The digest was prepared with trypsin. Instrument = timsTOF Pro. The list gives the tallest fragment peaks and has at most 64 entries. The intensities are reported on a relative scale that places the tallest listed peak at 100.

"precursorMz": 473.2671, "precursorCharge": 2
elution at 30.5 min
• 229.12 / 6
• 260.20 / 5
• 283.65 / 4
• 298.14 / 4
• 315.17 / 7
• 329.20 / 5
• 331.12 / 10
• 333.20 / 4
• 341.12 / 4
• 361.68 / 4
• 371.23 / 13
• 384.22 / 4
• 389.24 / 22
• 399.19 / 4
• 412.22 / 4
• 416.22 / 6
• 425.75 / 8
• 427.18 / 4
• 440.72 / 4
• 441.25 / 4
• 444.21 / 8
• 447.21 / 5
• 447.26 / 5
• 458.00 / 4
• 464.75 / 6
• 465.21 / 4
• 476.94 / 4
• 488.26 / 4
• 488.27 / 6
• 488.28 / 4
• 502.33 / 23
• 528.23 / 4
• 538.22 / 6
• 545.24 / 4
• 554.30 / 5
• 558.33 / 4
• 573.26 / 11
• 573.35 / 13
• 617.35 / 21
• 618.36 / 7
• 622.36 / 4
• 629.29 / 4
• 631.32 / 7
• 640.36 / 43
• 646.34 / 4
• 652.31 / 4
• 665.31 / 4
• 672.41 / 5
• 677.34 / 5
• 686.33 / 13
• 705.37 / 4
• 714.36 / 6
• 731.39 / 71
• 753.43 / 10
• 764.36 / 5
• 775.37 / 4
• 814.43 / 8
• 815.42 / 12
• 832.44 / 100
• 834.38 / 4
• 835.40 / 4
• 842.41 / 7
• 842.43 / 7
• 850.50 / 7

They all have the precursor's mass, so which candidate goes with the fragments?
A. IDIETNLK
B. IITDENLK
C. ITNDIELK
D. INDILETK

(C)
The b and y ion matches total 4 for A, 3 for B, 8 for C and 1 for D.

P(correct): 99%
Identified fragments: y7 (832.44) | y6 (731.39) | y4 (502.33) | y3 (389.24) | y5 (617.35) | y3-H2O (371.23) | b6 (686.33) | y7-NH3 (815.42) | internal TND (331.12) | y7-H2O (814.43) | b4 (444.21) | y6-NH3 (714.36) | p-NH3(2+) (464.75) | internal DI (229.12) | y2 (260.20) | b4-NH3 (427.18)